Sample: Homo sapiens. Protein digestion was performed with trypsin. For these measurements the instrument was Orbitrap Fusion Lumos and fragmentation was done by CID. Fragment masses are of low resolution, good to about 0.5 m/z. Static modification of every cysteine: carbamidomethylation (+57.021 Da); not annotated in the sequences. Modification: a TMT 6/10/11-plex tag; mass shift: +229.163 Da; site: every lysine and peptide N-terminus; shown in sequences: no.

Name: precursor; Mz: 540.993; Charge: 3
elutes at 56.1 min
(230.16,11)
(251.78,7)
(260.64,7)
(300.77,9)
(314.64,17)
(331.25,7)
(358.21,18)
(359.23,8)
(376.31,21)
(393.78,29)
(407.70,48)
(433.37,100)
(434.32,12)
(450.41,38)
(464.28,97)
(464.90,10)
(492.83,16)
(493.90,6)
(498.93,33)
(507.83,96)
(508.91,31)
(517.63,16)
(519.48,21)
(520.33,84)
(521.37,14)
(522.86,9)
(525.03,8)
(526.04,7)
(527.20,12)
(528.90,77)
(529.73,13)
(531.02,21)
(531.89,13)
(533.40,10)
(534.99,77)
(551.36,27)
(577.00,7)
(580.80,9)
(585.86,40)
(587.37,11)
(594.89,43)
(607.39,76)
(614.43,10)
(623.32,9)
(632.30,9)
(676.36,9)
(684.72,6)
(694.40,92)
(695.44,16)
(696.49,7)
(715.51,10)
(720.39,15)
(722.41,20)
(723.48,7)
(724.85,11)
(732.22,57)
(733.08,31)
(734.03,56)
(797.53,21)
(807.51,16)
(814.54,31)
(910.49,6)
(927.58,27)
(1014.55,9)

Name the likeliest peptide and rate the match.
RIESVLSSSGK
Confidence: very high
Runners-up: none

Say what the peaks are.
260.64 y3(2+), 314.64 b3(2+), 376.31 y1, 407.70 b5(2+), 433.37 y2, 434.32 y2 13C, 464.28 b6(2+), 498.93 b7-18(2+), 507.83 b7(2+), 520.33 y3, 521.37 y3 13C, 534.99 precursor-18(3+), 551.36 b8(2+), 585.86 b9-18(2+), 594.89 b9(2+), 607.39 y4, 614.43 b10-18(2+), 623.32 b10(2+), 676.36 y5-18, 694.40 y5, 695.44 y5 13C, 715.51 b4, 797.53 b5-17, 807.51 y6, 814.54 b5, 910.49 b6-17, 927.58 b6, 1014.55 b7